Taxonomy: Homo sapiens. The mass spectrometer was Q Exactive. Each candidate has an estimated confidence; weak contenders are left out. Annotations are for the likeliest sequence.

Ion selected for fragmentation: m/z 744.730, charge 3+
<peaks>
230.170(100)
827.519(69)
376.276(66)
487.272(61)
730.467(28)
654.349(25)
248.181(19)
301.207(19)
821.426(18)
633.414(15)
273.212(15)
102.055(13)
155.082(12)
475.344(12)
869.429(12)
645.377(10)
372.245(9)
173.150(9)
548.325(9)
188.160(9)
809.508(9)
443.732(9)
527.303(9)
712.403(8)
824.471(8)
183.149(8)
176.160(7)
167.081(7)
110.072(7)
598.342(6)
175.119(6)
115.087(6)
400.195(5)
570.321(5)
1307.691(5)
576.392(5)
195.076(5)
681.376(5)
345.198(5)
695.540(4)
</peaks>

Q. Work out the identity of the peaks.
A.
102.055,imm E
155.082,int(PG)
230.170,tag ion
273.212,a1
301.207,b1
372.245,b2
376.276,y1
400.195,int(GGER)
443.732,b7++
475.344,y2
487.272,b3
576.392,y3
633.414,y4
654.349,b12-H3PO4++
730.467,y5
809.508,y6-H2O
824.471,y15-H3PO4++
827.519,y6
869.429,b7-NH3
1307.691,b12-H3PO4

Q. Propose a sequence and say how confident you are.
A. (+229.16)-AADGGERPLAAS(+79.97)PPGTVK(+229.16)
ID confidence: 0.99

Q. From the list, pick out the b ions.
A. b1, b2, b3 and b7.

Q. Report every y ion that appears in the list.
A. y1, y2, y3, y4, y5 and y6.